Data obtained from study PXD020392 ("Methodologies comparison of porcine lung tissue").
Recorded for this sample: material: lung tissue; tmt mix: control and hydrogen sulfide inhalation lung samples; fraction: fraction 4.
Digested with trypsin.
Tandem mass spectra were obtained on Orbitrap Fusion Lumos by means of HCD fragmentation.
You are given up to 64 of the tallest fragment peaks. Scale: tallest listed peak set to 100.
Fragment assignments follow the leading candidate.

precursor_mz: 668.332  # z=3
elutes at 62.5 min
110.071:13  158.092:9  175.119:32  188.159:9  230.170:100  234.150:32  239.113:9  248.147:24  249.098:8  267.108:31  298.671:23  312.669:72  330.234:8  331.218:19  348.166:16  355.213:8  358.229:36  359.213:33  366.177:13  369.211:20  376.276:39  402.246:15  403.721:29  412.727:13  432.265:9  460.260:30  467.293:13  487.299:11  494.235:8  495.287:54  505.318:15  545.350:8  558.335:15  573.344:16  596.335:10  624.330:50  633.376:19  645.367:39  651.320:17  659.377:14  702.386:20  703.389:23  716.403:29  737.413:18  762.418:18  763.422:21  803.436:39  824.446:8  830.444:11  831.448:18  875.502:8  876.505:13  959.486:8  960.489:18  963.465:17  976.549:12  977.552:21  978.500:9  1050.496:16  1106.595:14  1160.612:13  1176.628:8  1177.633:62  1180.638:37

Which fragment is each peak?
y1 +R (175.119), y4 +LQA (487.299), y5 +A (558.335), y6 +S (645.367), y7 +A (716.403), y8 +S (803.436), y9 +C[Carbamidomethyl] (963.465), y10 +S (1050.496), b1 +[TMT6plex]-Q (358.229), b2 +H (495.287), b2(2+) (248.147), b3 +E (624.330), b3(2+) (312.669), b4 +L (737.413), b4(2+) (369.211), b5 +S (824.446), b5(2+) (412.727), y1-NH3 (158.092), b5-H2O(2+) (403.721), a1 (330.234), a2 (467.293), a3 (596.335), internal-HE-CO (239.113), internal-HE-H2O (249.098), internal-HE (267.108), H immonium (110.071), whole tag (230.170)

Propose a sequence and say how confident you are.
[TMT6plex]-QHELSESC[Carbamidomethyl]SASALQAR [very high]
Looks chimeric with: [TMT6plex]-ETIEQEK[TMT6plex]/2 at m/z 667.88, with y1 (376.276), b2 (460.260), y2 (505.318), b3 (573.344), y3 (633.376), b4 (702.386), y4 (762.418), b5 (830.444), y5 (875.502), b6 (959.486), y6 (976.549)